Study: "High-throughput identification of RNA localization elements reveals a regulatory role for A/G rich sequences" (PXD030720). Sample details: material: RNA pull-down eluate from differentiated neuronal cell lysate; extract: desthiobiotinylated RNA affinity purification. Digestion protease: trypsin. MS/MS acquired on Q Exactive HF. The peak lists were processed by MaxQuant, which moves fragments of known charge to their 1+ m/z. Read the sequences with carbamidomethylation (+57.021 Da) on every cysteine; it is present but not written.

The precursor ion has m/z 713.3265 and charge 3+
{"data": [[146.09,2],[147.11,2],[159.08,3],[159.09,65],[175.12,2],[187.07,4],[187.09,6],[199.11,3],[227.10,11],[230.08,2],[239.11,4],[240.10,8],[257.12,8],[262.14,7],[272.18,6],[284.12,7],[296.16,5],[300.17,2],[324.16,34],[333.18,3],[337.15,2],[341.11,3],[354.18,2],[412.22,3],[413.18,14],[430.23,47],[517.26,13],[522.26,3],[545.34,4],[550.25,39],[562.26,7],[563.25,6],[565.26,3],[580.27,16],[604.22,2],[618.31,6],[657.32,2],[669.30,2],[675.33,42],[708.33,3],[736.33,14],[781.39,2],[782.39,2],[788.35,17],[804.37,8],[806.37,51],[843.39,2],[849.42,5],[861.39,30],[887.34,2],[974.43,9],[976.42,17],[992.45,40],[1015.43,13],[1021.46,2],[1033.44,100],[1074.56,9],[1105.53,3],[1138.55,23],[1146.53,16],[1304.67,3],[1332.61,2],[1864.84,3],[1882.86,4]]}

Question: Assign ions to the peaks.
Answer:
  147.11 y1
  262.14 y2
  333.18 y3
  430.23 y4
  517.26 y5
  618.31 y6
  675.33 y7
  804.37 y8
  861.39 y9
  976.42 y10
  1033.44 y11
  1146.53 y12
  1332.61 y13
  257.12 b2
  354.18 b3
  580.27 b5
  806.37 b7
  992.45 b8
  1105.53 b9
  412.22 y4-18
  657.32 y7-18
  843.39 y9-18
  1015.43 y11-18
  1864.84 y18-17
  239.11 b2-18
  240.10 b2-17
  337.15 b3-17
  562.26 b5-18
  563.25 b5-17
  788.35 b7-18
  974.43 b8-18
  159.08 GT internal
  187.07 GE internal
  199.11 PE-28 internal
  227.10 PE internal
  230.08 GDG internal
  272.18 WI-28 internal
  284.12 PAD internal
  300.17 WI internal
  324.16 PPE internal
  413.18 PEW internal
  550.25 PPEPE internal
  736.33 PPEPEW internal
  159.09 imm. W

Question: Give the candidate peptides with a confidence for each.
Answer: QQPPEPEWIGDGEGTSPADK, probability 0.99

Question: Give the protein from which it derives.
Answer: ATP-binding cassette sub-family F member 1 (Abcf1, Q6P542), residues 7 to 26.

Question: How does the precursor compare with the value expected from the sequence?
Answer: Theory gives m/z 713.3273; the error is then -1.1 ppm.

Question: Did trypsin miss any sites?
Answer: There are none.

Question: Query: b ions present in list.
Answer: b2, b3, b5, b7, b8 and b9.